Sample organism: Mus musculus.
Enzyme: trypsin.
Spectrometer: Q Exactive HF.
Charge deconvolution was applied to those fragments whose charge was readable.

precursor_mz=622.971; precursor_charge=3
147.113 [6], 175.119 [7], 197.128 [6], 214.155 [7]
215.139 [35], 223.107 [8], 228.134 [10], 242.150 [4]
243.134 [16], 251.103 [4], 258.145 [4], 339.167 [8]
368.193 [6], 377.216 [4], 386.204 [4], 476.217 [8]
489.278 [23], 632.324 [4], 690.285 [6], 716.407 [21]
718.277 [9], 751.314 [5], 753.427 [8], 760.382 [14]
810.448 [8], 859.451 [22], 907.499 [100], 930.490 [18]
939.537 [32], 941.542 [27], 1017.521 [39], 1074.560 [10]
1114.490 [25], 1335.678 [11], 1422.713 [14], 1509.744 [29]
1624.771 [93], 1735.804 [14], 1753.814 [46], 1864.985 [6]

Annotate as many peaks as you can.
175.119 y1 +R
753.427 y7
377.216 y7 2+
810.448 y8 +G
907.499 y9 +P
1335.678 y13
1422.713 y14 +S
1509.744 y15 +S
1624.771 y16 +D
1753.814 y17 +E
243.134 b2 +IE
1114.490 b11
1735.804 y17-H2O
215.139 a2

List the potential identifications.
* IEDSSGFSHPGPPPLSSR	almost certain

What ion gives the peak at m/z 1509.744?
That peak, m/z 1509.744, is y15: the last 15 residues (SSGFSHPGPPPLSSR), charge 1+.

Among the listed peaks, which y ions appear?
y1, y7, y8, y9, y13, y14, y15, y16 and y17.

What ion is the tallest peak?
Ion y9 is the peak at m/z 907.499: the last 9 residues (PGPPPLSSR), charge 1+.

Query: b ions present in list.
b2 and b11.